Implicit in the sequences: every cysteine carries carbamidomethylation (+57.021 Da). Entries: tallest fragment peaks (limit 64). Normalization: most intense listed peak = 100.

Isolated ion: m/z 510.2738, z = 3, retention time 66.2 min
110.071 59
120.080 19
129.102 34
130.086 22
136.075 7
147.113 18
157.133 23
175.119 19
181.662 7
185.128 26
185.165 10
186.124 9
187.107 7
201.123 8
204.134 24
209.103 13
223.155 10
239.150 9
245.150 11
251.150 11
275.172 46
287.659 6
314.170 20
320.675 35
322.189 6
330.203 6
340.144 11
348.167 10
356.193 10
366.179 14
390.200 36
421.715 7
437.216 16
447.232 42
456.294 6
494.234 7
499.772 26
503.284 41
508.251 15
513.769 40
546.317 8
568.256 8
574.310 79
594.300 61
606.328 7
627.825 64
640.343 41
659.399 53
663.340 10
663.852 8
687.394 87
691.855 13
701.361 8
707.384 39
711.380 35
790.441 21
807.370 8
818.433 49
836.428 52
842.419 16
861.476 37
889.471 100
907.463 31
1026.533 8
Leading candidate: VRNFGIMAHIDAGK (confident)
PTMs: none
Theoretical neutral mass: 1527.7980 Da
Mass error: +1.0 ppm
Bond coverage: 9 of 13
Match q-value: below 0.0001
From protein: Elongation factor G (fusA, P9WNM7)
Location: 13-26
Taxon: Mycobacterium tuberculosis
Precursor neutral mass: 1527.800 Da
Stretches of unproven order: V1-G5
Fragment assignments:
110.071,Imm-H
120.080,b2-NH3^2
129.102,y1-H2O
130.086,y1-NH3
147.113,y1
186.124,y2-H2O
187.107,y2-NH3
204.134,y2
209.103,internal AH
223.155,internal HI-CO
239.150,b2-NH3
251.150,internal HI
275.172,y3
287.659,b5^2
320.675,y6^2
322.189,internal AHI
340.144,internal MAH
356.193,y7^2
366.179,internal HID
390.200,y4
421.715,y8^2
437.216,internal AHID
503.284,y5
513.769,b9^2
546.317,a5
574.310,b5
627.825,b11^2
640.343,y6
659.399,a6
663.340,b12^2
687.394,b6
691.855,b13^2
711.380,y7
790.441,a7
818.433,b7
842.419,y8
861.476,a8
889.471,b8
1026.533,b9
Likely co-fragmented peptide: LAELFGSQR (2+, m/z 510.78): y1 175.119, b2 185.128, b3 314.170, y4 447.232, y5 594.300, y6 707.384, y7 836.428, y8 907.463

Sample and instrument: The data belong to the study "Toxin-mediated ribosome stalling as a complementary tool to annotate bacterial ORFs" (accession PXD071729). Source species: Mycobacterium tuberculosis H37Rv. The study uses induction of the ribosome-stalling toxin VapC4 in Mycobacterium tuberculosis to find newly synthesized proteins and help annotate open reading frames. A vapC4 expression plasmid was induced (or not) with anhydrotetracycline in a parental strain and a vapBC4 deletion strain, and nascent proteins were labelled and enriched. Proteins were digested with trypsin. Instrument for these spectra: Orbitrap Eclipse.